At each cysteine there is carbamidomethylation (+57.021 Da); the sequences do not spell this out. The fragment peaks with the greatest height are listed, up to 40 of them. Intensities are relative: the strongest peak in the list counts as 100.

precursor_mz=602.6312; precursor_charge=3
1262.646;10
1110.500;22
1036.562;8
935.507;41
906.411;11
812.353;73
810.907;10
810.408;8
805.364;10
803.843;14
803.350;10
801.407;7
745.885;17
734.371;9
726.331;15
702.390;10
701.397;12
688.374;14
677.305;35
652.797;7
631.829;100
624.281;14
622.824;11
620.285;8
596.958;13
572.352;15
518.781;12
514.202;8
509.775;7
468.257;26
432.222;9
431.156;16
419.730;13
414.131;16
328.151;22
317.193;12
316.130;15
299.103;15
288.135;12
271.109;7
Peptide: WEDLPETPHEGAGVLR
Match probability: 0.99
Lower-ranked matches: nothing close
PTMs: none; Elemental formula: C80H120N22O26; Precursor error: -1.5 ppm; Matched intensity: 56%; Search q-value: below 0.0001; Protein match: Non-ribosomal peptide synthase (MXAN_4598, Q1D3K7); Position in protein: 352-367; Neutral mass: 1804.872 Da
Assigned peaks:
| m/z | ion |
|---|---|
| 288.135 | a2 |
| 316.130 | b2 |
| 328.151 | internal PET |
| 419.730 | y8(2+) |
| 431.156 | b3 |
| 468.257 | y9(2+) |
| 509.775 | y10-H2O(2+) |
| 518.781 | y10(2+) |
| 572.352 | y6 |
| 596.958 | precursor-NH3(3+) |
| 622.824 | y12-H2O(2+) |
| 631.829 | y12(2+) |
| 688.374 | y13(2+) |
| 701.397 | y7 |
| 745.885 | y14(2+) |
| 801.407 | y15-H2O(2+) |
| 810.408 | y15(2+) |
| 810.907 | y15(2+) 13C |
| 935.507 | y9 |
| 1036.562 | y10 |
| 1262.646 | y12 |
Looks chimeric with: ALGDFGHGFTQGGMDAAR (3+), giving y3 317.193, y4 432.222, y6 620.285, y7 677.305, y8 805.364, y9 906.411, y11 1110.500

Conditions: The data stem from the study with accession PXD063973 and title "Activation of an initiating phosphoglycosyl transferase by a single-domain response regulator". Source species: Myxococcus xanthus DK 1622. Sample details: strain: DK1622 background; material: cells. Cleaved with trypsin. The spectra come from Orbitrap Exploris 480, and fragmentation was by HCD.